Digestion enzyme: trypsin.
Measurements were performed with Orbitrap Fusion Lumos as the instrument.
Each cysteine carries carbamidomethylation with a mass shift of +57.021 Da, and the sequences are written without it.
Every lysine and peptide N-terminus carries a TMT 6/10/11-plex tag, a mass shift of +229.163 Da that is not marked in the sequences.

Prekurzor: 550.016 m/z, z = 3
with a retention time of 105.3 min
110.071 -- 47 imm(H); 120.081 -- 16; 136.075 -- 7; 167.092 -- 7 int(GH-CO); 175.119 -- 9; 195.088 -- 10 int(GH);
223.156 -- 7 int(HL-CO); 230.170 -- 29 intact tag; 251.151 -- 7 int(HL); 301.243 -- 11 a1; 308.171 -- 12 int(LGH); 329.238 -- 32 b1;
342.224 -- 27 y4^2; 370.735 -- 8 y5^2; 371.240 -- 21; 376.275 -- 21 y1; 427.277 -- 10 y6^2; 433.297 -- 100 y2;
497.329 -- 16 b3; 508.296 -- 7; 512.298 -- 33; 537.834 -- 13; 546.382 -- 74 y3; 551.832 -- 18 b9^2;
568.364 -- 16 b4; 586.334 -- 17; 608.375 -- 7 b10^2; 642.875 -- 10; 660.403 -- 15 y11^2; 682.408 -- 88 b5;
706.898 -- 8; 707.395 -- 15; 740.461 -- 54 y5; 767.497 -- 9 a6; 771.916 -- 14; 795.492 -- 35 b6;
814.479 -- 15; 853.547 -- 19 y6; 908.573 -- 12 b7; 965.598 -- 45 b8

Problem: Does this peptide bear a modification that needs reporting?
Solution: No.

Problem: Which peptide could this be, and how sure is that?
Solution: VPAANILGHLGK (99%)

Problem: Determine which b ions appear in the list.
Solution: b1, b3, b4, b5, b6, b7, b8, b9 and b10.

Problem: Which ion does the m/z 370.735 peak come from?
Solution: m/z 370.735 = y5^2; the last 5 residues (GHLGK), charge 2+.

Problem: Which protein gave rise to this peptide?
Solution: Isovaleryl-CoA dehydrogenase, mitochondrial (IVD, A0ABI7Y7Z3), residues 266 to 277.

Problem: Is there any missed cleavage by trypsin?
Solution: No site was missed.